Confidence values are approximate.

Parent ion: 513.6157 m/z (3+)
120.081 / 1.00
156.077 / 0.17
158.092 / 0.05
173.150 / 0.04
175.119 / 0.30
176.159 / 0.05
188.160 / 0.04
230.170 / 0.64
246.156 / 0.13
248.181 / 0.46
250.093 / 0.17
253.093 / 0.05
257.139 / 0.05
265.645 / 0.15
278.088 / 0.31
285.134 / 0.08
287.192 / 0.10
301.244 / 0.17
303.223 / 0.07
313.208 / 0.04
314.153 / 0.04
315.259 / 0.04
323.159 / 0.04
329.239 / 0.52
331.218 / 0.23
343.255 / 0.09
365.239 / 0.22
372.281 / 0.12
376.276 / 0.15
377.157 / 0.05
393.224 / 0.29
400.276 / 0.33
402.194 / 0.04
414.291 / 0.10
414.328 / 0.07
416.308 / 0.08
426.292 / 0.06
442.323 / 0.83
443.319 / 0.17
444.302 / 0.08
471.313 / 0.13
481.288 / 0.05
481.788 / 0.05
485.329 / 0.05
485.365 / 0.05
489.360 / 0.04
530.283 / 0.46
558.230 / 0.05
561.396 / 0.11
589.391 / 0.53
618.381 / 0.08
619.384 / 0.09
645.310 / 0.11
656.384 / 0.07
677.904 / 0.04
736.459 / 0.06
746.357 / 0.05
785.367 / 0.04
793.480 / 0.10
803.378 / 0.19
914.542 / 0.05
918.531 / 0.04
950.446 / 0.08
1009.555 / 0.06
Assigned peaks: 175.119 = y1, 246.156 = y2, 393.224 = y3, 530.283 = y4, 265.645 = y4++, 645.310 = y5, 323.159 = y5++, 746.357 = y6, 803.378 = y7, 402.194 = y7++, 950.446 = y8, 329.239 = b1, 442.323 = b2, 589.391 = b3, 736.459 = b4, 793.480 = b5, 1009.555 = b7, 158.092 = y1-NH3, 314.153 = y5-H2O++, 785.367 = y7-H2O, 301.244 = a1, 414.328 = a2, 561.396 = a3, 253.093 = int(DH), 257.139 = int(HF-CO), 285.134 = int(HF), 120.081 = immonium F, 230.170 = whole tag
Likeliest peptide: (+229.16)-VLFFGTDHFAR, firm
PTMs: a TMT 6/10/11-plex tag on the N-terminus | Molecular formula: C71[13C]4H108N17[15N]O17 | Precursor error: +0.5 ppm | Bonds covered: 10 of 10 | Source protein: Methionyl-tRNA formyltransferase, mitochondrial (Mtfmt, Q5I0C5) | Residues: 45-55 | Protein's organism: Rattus norvegicus

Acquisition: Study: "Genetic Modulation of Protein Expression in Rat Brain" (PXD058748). Species: Rattus norvegicus. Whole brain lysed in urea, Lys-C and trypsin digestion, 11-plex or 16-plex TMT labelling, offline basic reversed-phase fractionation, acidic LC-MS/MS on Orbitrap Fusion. Sample details: material: whole brain. Digestion: trypsin. The peptide ions were fragmented by HCD; the mass spectrometer was Orbitrap Fusion.